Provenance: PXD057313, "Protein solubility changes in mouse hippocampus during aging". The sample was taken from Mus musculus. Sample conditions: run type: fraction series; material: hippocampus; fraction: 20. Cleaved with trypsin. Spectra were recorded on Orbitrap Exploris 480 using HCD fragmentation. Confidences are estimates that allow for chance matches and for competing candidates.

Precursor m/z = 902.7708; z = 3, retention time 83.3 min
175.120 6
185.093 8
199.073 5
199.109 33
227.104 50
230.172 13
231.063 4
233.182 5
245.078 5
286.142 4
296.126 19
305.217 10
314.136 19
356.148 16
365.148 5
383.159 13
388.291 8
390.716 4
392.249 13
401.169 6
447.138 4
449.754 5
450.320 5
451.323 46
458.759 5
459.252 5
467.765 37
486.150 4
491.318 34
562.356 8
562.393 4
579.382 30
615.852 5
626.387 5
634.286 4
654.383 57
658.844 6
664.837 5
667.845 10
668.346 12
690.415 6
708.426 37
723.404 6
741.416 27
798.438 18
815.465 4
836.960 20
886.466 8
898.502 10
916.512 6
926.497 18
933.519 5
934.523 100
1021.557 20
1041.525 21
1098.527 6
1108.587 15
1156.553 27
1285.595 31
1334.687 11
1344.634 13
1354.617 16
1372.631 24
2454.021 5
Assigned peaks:
934.523 y5
654.383 b3
227.104 internal PE
451.323 y1
708.426 y3
467.765 y5++
491.318 b2
199.109 internal PE-CO
1285.595 b9
579.382 y2
741.416 b4
1156.553 b8
1372.631 b10
1041.525 b7
1021.557 y6
296.126 internal ESP-H2O
314.136 internal ESP
798.438 b5
926.497 b6
356.148 internal PEE
1354.617 b10-H2O
1108.587 y7
392.249 b1
1344.634 a10
668.346 y9++ iso1
1334.687 y9
305.217 whole tag
667.845 y9++
898.502 a6
185.093 internal SP
562.356 y2-NH3
401.169 internal SPES
916.512 y5-H2O
690.415 y3-H2O
658.844 y9-H2O++
723.404 b4-H2O
245.078 internal DE
626.387 a3
459.252 y5-NH3++
458.759 y5-H2O++
231.063 internal DD
447.138 internal DDES
Peptide candidates:
  [TMTpro]-SVYSGQDDESPESSPEEQK[TMTpro] [0.99]
PTMs: a TMTpro tag on the N-terminus and a TMTpro tag on K19
Calculated monoisotopic mass: 2705.2801 Da
From protein: Ankyrin-2 (Ank2, Q8C8R3)
Location: 3217-3235
Protein's organism: Mus musculus
Order not fixed by the main ion series: P11-E12, P15-E16